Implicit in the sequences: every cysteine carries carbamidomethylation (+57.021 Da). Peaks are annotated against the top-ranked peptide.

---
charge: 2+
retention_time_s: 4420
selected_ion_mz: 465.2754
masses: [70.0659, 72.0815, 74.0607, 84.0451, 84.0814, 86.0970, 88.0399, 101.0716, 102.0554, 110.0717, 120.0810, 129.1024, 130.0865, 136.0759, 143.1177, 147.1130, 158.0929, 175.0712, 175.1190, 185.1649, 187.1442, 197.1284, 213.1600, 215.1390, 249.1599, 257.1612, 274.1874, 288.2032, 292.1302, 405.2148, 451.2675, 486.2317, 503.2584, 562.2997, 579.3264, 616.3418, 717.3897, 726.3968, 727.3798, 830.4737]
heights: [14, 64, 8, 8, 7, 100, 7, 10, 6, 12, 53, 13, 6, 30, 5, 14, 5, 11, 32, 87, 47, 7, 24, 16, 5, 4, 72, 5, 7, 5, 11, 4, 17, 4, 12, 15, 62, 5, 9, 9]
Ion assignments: {"175.1190": "y(1)", "274.1874": "y(2)", "503.2584": "y(4)", "616.3418": "y(5)", "717.3897": "y(6)", "830.4737": "y(7)", "213.1600": "b(2)", "158.0929": "y(1)-NH3", "257.1612": "y(2)-NH3", "486.2317": "y(4)-NH3", "185.1649": "a(2)", "187.1442": "int. LT-CO", "197.1284": "int. LT-H2O", "215.1390": "int. LT", "72.0815": "V immonium", "74.0607": "T immonium", "86.0970": "L/I immonium", "88.0399": "D immonium"}
Sequence: VLTLNDVR (99%)
Modifications: none; Calculated monoisotopic mass: 928.5342 Da; Mass error: +2.2 ppm; Matched intensity: 70%; Cleavages seen: 6 of 7; Source protein: Tyrosine-protein kinase receptor ver-3 (ver-3, Q21038); Protein's organism: Caenorhabditis elegans; Measured neutral mass: 928.536 Da; Order taken from the database: N5-D6

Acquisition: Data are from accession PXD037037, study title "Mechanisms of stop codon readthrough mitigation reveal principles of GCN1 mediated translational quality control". The study's record names Caenorhabditis elegans and Homo sapiens. Digestion of the proteins employed trypsin. Spectra from Q Exactive HF, fragmentation method HCD.